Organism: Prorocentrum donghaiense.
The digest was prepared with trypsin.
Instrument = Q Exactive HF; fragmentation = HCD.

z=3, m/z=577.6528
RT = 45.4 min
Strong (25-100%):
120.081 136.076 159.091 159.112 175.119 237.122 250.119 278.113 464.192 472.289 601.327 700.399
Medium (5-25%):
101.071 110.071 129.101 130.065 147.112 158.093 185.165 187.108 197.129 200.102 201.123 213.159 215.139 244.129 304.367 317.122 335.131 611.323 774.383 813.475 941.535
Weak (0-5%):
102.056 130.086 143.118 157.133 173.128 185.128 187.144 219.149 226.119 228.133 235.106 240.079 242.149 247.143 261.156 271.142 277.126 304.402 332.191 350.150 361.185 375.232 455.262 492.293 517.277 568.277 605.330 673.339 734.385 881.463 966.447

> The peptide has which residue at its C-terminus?
Arginine, symbol R.

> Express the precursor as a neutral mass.
1729.937 Da. Working: subtract the proton mass 1.00728 from the m/z, then multiply by 3.

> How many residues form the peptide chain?
Number of residues: 17.

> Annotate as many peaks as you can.
mz,ion
175.119,y1 +R
375.232,y3 +VT
472.289,y4 +P
601.327,y5 +E
700.399,y6 +V
813.475,y7 +L
941.535,y9 +GA
200.102,b2 +QA
271.142,b3 +A
517.277,b5 +FV
158.093,y1-NH3
455.262,y4-NH3
228.133,y4-NH3^2
673.339,b7-H2O
101.071,a1
226.119,SVG-H2O internal
242.149,GAL internal
244.129,SVG internal
102.056,Imm-E
120.081,Imm-F

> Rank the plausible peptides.
- QAAFVSSVGALVEPVTR (confidence 99%)

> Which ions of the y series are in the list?
y1, y3, y4, y5, y6, y7 and y9.

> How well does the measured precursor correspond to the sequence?
Calculated m/z 577.6527 implies an error of +0.2 ppm.

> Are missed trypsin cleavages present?
None.